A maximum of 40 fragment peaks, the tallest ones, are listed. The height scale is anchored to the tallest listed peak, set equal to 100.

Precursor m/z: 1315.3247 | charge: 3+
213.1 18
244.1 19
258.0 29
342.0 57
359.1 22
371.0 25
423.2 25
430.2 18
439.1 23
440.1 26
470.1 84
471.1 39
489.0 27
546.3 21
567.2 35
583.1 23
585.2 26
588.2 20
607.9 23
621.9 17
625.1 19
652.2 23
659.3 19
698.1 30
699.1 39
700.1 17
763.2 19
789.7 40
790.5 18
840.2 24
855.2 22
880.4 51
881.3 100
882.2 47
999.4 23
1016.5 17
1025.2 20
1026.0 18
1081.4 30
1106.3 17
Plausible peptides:
#1 ITLADALSNVEVLDELSLPDEQPC[Carbamidomethyl]IEAQPC[Carbamidomethyl]SIIYK (60%)
#2 another sequence or form (40%)
Measured neutral mass: 3942.952 Da
Fragment annotation:
- y3, 423.2
- b6-H2O, 567.2
- b6, 585.2
- y7, 880.4
- b9-H2O, 881.3
- b9-H2O 13C, 882.2
- y18²⁺, 1081.4

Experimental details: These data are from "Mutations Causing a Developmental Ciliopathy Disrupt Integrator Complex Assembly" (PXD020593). Organisms in this study: Drosophila melanogaster and Homo sapiens. Sample conditions: strain: S2. Digestion: trypsin. Instrument = Orbitrap Fusion. The fragment scans are low resolution (about ±0.5 m/z).